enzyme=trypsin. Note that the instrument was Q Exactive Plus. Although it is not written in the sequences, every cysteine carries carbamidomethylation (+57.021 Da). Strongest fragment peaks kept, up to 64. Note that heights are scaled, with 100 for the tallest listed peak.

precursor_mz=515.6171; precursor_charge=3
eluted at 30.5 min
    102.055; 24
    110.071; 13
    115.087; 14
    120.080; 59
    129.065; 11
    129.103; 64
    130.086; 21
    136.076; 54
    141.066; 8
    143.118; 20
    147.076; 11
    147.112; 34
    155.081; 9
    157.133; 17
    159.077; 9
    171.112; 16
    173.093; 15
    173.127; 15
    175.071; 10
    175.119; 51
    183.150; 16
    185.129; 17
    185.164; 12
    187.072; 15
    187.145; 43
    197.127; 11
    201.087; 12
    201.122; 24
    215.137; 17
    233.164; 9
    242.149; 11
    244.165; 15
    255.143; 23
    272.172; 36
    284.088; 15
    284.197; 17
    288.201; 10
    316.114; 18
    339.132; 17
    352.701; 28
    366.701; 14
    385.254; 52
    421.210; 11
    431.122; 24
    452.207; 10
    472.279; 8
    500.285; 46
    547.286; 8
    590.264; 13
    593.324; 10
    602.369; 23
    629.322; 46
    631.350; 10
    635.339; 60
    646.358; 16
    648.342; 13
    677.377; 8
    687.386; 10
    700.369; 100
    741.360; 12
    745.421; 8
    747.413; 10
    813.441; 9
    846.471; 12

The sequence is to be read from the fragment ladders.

Precursor m/z 515.6171 at 3+ works out to 1543.829 Da neutral mass.

Here is the y series, read from the C-terminus and starting from water plus a proton (19.018):
y1 175.119: +156.101 = R
y2 272.172: +97.053 = P
y3 385.254: +113.082 = L/I
y4 500.285: +115.031 = D
y5 629.322: +129.037 = E
y6 700.369: +71.047 = A
y7 813.441: +113.072 = L/I
Delta mass, final y ion to intact peptide (MH+): 731.40 = unidentified residues

b-ion series, N-terminus onward, starting at 1.007 (a proton):
b2 215.137: +214.130 = perhaps L/I + T (order unknown)
b4 472.279: +257.142 = perhaps E + K, or R + T (order unknown)
b5 635.339: +163.060 = Y

Across the two ladders, b 635.339 to the complement of y 813.441: 97.06 = P

The steps fix [214.130 Da][257.142 Da]YPLAEDLPR, where a mass stands for residues that they leave open. Any L could be I.

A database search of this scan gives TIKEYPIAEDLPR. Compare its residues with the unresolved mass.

The gap of 214.130 is TI, calculated 214.132.
The gap of 257.142 is KE, calculated 257.138.
Its calculated mass is 1543.825 Da, and the precursor gives 1543.829.

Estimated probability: 99%
Assigned peaks: 175.119: y1, 272.172: y2, 385.254: y3, 500.285: y4, 629.322: y5, 700.369: y6, 813.441: y7, 215.137: b2, 472.279: b4, 635.339: b5, 366.701: b6²⁺, 255.143: y2-NH3, 197.127: b2-H2O, 187.145: a2, 157.133: int IA-CO, 173.093: int AE-CO, 185.129: int IA, 201.087: int AE, 316.114: int AED, 421.210: int KEY, 102.055: imm(E), 136.076: imm(Y)